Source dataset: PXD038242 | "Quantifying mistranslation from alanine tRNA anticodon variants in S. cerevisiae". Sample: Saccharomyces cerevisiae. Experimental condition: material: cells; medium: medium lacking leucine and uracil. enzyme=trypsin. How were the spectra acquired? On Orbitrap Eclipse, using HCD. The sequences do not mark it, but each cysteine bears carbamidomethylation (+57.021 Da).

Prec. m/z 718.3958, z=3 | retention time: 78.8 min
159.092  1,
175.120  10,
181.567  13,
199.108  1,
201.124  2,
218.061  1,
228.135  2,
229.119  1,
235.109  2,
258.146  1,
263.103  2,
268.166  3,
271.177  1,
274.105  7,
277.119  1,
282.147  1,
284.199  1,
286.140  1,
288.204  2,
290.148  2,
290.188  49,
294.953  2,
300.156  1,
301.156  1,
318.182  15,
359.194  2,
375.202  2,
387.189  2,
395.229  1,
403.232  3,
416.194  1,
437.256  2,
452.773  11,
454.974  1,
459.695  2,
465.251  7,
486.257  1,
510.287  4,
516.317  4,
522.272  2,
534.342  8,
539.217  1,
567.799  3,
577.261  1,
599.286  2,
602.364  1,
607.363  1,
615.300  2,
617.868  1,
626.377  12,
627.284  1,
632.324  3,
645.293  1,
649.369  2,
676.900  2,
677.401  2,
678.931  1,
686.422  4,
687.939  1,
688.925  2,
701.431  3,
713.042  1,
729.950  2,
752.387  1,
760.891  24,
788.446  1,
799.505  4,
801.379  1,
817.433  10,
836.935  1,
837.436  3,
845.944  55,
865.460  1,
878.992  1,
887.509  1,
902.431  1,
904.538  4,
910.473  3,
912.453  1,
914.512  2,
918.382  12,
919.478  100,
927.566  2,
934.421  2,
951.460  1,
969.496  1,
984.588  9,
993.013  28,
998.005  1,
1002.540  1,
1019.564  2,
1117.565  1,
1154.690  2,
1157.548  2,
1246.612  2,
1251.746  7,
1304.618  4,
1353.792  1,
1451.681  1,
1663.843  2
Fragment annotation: Imm-W 159.092, y1 175.120, b3 274.105, y2 290.148, a4 359.194, b4 387.189, y3 403.232, b5 486.257, y4 516.317, b6 615.300, y10-NH3++ 617.868, y10++ 626.377, y11++ 676.900, y11++ iso1 677.401, y5 686.422, y6 799.505, b7 801.379, b8 902.431, y7 927.566, y8 984.588, y9 1154.690, y10 1251.746
Interpretation: TGDIVEWTPK[+42.0106]GQLK[+42.0106]IIDR
Estimated confidence: fairly high
Modified residues: acetylation on K10 and acetylation on K14; Calculated monoisotopic mass: 2152.1528 Da; Bond coverage: 15 of 17; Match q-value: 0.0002; Taxon: Saccharomyces cerevisiae